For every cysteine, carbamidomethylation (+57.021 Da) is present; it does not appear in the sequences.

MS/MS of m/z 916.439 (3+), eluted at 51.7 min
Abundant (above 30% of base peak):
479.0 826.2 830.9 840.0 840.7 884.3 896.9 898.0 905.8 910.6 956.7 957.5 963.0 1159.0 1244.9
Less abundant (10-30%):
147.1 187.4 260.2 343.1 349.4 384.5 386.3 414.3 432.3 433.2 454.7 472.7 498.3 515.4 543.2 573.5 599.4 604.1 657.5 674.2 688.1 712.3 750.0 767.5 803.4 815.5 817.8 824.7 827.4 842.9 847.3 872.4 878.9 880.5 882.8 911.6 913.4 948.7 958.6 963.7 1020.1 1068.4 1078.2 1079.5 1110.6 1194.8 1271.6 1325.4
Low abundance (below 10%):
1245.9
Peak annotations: y5 = 573.5 | y9 = 956.7 | y9 2+ = 479.0 | y16 2+ = 905.8 | y17 2+ +D = 963.0 | y22 2+ = 1244.9 | b2 +VC = 260.2 | b4 +TA = 432.3 | b14 2+ = 840.0 | b15 2+ +L = 896.9 | b3-H2O = 343.1 | y3-NH3 or b4-H2O = 414.3 | y11 2+ or y16 3+ = 604.1 | b21 2+ or y20 2+ = 1159.0 | p-H2O 3+ = 910.6 | y9 13C = 957.5
Best candidate: VCTAYDIDGQRFDHLPASQAAQQR
Match confidence: very likely, 90%
Mods: only the fixed ones
Calculated mass: 2746.2882 Da
Backbone bonds with an ion: 7 of 23
Source protein: Adenylosuccinate synthetase (purA, B7L289)
Order not shown by the fragments: V1-C2, T3-A4, Y5-I7, G9-H14, P16-Q19, A20-R24

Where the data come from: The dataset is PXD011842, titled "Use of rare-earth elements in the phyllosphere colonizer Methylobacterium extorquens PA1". Sample origin: Methylorubrum extorquens PA1. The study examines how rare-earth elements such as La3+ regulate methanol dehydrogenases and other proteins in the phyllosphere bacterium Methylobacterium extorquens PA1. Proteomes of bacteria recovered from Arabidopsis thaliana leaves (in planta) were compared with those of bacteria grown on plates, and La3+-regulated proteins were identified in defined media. Conditions of this sample: strain: PA1; material: bacterial cells. The digest was prepared with trypsin. Fragment spectra were generated by HCD and measured on Orbitrap Fusion. Fragments were measured at unit resolution, so match them within 0.5 m/z.